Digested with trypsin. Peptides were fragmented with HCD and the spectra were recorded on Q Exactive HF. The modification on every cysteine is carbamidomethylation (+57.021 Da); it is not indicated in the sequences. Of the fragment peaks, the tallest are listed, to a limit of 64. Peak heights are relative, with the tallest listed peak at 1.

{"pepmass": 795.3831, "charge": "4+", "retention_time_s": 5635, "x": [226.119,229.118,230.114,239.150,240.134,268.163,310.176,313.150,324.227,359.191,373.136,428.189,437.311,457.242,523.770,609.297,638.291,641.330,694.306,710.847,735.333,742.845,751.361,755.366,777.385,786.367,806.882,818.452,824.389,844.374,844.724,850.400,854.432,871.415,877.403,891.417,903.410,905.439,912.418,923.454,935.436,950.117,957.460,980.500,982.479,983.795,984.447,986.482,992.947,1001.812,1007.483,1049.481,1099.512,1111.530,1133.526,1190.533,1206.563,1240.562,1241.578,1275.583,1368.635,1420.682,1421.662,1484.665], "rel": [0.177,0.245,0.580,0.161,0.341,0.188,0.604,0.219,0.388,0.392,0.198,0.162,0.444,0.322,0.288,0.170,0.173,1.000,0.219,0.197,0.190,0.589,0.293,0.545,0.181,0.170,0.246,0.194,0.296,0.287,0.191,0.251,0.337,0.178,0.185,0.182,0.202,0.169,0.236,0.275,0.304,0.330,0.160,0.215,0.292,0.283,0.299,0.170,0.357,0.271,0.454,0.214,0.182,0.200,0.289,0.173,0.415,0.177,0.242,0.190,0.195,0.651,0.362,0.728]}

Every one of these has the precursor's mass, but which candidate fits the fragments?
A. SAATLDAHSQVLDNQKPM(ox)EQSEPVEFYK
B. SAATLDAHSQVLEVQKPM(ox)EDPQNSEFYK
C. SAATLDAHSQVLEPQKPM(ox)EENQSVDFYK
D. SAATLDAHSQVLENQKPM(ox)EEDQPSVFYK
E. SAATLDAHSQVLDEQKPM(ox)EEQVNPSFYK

The peptide is SAATLDAHSQVLDEQKPM(ox)EEQVNPSFYK (E).

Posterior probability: 85%
Other possibilities: SAATLDAHSQVLDEQKP(ox)MEEQVNPSFYK, 15%
Peak annotations (first sequence): int(LD) = 229.118, b3 = 230.114, y2 = 310.176, b4-H2O = 313.150, int(DEQ) = 373.136, y3 = 457.242, y5 = 641.330, y11 2+ = 694.306, b14-H2O 2+ = 710.847, y12 2+ = 742.845, y6 = 755.366, y13 2+ = 806.882, y21 3+ = 850.400, y7 = 854.432, y23 3+ = 912.418, y15 2+ = 935.436, y24 3+ = 950.117, y8 = 982.479, y25 3+ = 983.795, y16-NH3 2+ = 984.447, y16 2+ = 992.947, y26 3+ = 1007.483, y17 2+ = 1049.481, y9 = 1111.530, y20 2+ = 1206.563, y10 = 1240.562, b14-H2O = 1420.682, b14-NH3 = 1421.662, y12 = 1484.665